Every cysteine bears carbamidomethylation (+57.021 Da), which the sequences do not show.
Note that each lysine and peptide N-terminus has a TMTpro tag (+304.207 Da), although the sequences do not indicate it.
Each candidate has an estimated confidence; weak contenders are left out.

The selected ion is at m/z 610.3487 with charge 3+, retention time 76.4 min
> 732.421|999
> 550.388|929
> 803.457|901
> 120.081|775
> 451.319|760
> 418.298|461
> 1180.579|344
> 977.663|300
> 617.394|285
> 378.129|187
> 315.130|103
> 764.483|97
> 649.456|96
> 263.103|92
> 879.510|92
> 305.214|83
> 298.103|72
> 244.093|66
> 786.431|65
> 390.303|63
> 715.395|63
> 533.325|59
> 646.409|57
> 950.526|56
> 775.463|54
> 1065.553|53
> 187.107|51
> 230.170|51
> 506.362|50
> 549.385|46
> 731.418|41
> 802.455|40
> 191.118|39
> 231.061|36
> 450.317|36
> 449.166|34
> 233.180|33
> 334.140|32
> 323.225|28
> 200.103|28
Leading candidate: IAQDAFDDVVK, 99%
Modifications: only the fixed ones; Calculated mass: 1828.0228 Da; Error: +0.8 ppm; Explained intensity: 88%; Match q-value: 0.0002; Order taken from the database: A2-Q3
Interpreted peaks:
> 732.421|999 <b4>
> 550.388|929 <y2>
> 803.457|901 <b5>
> 120.081|775 <imm F>
> 451.319|760 <y1>
> 418.298|461 <b1>
> 1180.579|344 <b8>
> 977.663|300 <unknown>
> 617.394|285 <b3>
> 378.129|187 <internal FDD>
> 315.130|103 <internal AQD>
> 764.483|97 <y4>
> 649.456|96 <y3>
> 263.103|92 <internal FD>
> 879.510|92 <y5>
> 305.214|83 <cleaved tag>
> 298.103|72 <unknown>
> 244.093|66 <internal QD>
> 786.431|65 <b5-NH3>
> 390.303|63 <a1>
> 715.395|63 <b4-NH3>
> 533.325|59 <unknown>
> 646.409|57 <unknown>
> 950.526|56 <b6>
> 775.463|54 <a5>
> 1065.553|53 <b7>
> 187.107|51 <unknown>
> 230.170|51 <unknown>
> 506.362|50 <unknown>
> 549.385|46 <unknown>
> 731.418|41 <unknown>
> 802.455|40 <unknown>
> 191.118|39 <unknown>
> 231.061|36 <internal DD>
> 450.317|36 <unknown>
> 449.166|34 <internal DAFD>
> 233.180|33 <unknown>
> 334.140|32 <internal DAF>
> 323.225|28 <unknown>
> 200.103|28 <internal AQ>

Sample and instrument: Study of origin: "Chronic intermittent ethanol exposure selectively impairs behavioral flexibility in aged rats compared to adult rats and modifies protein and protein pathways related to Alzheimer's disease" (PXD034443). Material from Rattus norvegicus was analysed. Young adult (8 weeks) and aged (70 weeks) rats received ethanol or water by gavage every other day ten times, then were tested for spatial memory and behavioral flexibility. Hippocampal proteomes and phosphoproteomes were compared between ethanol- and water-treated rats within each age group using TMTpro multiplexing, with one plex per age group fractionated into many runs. The sample was digested using trypsin. Tandem mass spectra were obtained on Q Exactive HF.